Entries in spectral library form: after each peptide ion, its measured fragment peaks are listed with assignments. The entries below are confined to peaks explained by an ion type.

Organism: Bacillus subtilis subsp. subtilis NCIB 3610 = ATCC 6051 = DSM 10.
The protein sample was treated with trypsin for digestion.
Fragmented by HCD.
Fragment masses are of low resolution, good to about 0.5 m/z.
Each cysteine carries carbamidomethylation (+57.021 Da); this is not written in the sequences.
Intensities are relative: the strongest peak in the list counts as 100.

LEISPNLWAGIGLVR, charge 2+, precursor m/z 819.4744
215.1 45 a2
243.1 100 b2
356.2 20 b3
425.3 8 b4-H2O
443.2 15 b4
444.2 25 y4
557.3 10 y5
598.7 60 y11^2
614.3 32 y6
685.3 45 y7
871.4 41 y8
984.5 12 y9
1098.7 8 y10
1195.6 44 y11
How sure: 99%

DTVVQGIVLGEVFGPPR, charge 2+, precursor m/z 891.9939
217.0 21 b2
272.2 28 y2
298.2 100 b3-H2O
316.2 58 b3
369.2 41 y3
415.2 32 b4
426.2 36 y4
543.1 11 b5
573.2 24 y5
574.3 12 y5 iso1
583.3 10 b6-NH3 or y11-H2O^2
672.2 19 y6
696.3 11 b7-NH3
713.3 14 b7
801.3 12 y7
812.4 12 b8
858.4 70 y8
971.5 42 y9
1070.5 50 y10
How sure: 99%